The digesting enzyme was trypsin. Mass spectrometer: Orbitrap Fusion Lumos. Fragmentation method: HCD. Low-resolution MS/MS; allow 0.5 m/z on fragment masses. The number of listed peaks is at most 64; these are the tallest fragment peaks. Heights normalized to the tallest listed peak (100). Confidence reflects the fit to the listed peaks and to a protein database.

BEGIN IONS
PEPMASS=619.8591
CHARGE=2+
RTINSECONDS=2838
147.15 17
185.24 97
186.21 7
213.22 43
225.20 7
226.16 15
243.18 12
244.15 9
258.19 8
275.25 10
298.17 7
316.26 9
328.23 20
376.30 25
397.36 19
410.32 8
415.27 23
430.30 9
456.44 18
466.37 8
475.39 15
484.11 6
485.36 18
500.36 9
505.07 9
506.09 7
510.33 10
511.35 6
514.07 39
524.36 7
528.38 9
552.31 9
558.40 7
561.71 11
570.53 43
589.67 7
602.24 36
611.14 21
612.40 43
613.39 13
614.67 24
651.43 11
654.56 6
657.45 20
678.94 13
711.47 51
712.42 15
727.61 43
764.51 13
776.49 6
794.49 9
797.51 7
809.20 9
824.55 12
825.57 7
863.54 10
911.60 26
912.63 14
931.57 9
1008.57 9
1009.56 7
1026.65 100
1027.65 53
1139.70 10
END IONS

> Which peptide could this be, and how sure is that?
{"VLDSIVHVTQK": "99%"}

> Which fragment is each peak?
- 147.15: y1
- 185.24: a2
- 213.22: b2
- 258.19: y2-NH3
- 275.25: y2
- 328.23: b3
- 376.30: y3
- 415.27: b4
- 456.44: y8^2
- 475.39: y4
- 500.36: a5
- 510.33: b5-H2O
- 514.07: y9^2
- 528.38: b5
- 570.53: y10^2
- 611.14: prec-H2O^2
- 612.40: y5
- 613.39: y5+i
- 711.47: y6
- 712.42: y6+i
- 764.51: b7
- 824.55: y7
- 825.57: y7+i
- 863.54: b8
- 911.60: y8
- 912.63: y8+i
- 1008.57: y9-H2O
- 1026.65: y9
- 1027.65: y9+i
- 1139.70: y10

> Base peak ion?
The ion at m/z 1026.65 is y9, corresponding to the last 9 residues (DSIVHVTQK), charge 1+.

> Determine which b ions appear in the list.
b2, b3, b4, b5, b7 and b8.

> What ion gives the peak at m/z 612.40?
m/z 612.40 is identified as y5, representing the last 5 residues (HVTQK), charge 1+.